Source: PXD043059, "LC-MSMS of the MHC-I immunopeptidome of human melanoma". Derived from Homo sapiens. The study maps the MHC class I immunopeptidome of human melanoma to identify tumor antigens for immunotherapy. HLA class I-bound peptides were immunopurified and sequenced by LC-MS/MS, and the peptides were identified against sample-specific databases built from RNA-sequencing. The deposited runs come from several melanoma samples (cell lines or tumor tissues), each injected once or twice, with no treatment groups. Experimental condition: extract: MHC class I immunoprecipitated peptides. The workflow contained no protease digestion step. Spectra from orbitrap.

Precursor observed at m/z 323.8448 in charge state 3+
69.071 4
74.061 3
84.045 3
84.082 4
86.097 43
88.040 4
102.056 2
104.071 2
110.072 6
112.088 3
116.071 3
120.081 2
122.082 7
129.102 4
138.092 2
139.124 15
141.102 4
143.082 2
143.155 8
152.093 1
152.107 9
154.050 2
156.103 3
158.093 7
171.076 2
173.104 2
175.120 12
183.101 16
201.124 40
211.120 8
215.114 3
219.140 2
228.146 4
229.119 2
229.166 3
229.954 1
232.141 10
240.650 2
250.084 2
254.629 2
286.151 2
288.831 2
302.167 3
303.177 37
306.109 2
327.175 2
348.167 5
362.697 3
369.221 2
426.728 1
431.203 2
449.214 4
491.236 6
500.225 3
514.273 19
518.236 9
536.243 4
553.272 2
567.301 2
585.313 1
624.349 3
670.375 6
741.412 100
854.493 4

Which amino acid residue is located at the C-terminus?
Arginine (R).

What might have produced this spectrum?
- DLARPNAGR, 0.99

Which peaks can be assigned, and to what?
mz,ion
86.097,imm. L/I
88.040,a1
112.088,imm. R-NH3
152.093,y3^2
158.093,y1-NH3
175.120,y1
201.124,a2
215.114,y2-NH3
228.146,internal AR
229.119,b2
232.141,y2
286.151,y3-NH3
303.177,y3
327.175,y6-NH3^2
362.697,y7-NH3^2
514.273,y5
670.375,y6
741.412,y7
854.493,y8

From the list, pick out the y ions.
y1, y2, y3, y5, y6, y7 and y8.

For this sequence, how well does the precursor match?
Calculation gives m/z 323.8457, hence an error of -2.7 ppm.

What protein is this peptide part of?
Uncharacterized protein C4orf54 (C4orf54, D6RIA3), residues 451 to 459.

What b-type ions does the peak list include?
b2.